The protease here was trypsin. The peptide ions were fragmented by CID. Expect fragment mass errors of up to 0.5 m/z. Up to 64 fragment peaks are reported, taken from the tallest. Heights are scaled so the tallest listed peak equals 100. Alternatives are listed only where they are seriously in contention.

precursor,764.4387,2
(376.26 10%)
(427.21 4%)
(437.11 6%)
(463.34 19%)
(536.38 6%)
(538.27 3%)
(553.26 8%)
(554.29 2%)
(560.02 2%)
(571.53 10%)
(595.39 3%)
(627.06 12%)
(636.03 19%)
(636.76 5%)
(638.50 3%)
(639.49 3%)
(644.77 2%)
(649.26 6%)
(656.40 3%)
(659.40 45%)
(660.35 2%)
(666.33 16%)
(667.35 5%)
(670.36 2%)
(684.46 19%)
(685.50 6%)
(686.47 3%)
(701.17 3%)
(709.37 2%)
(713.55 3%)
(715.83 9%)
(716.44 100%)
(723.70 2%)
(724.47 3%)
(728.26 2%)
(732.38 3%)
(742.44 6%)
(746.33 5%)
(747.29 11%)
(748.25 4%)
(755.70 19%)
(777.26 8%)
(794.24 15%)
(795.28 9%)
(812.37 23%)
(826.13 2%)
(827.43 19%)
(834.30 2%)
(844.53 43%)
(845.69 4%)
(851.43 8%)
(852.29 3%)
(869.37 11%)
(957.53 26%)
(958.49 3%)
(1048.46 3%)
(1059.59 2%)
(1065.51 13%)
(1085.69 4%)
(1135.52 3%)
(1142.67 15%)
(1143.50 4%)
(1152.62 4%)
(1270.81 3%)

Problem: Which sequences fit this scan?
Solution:
- GTVQGQLQGPVSK[TMT6plex] - confident

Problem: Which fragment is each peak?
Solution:
  376.26 y_1+
  463.34 y_2+
  659.40 y_4+
  716.44 y_5+
  844.53 y_6+
  957.53 y_7+
  1085.69 y_8+
  1142.67 y_9+
  1270.81 y_10+
  636.03 y_10++
  684.46 b_7+
  812.37 b_8+
  869.37 b_9+
  1065.51 b_11+
  1152.62 b_12+
  827.43 y_6-NH3+
  627.06 y_10-H2O++
  553.26 b_6-H2O+
  666.33 b_7-H2O+
  851.43 b_9-H2O+
  1048.46 b_11-NH3+
  1135.52 b_12-NH3+
  656.40 a_7+
  755.70 parent-H2O++
  660.35 y_4+ isotope
  845.69 y_6+ isotope
  852.29 b_9-H2O+ isotope
  958.49 y_7+ isotope
  1143.50 y_9+ isotope

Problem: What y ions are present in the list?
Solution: y1, y2, y4, y5, y6, y7, y8, y9 and y10.

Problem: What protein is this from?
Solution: Acylphosphatase-1 (Acyp1, P56376, Mus musculus), residues 46 to 58.

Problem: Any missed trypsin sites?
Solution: Zero missed sites.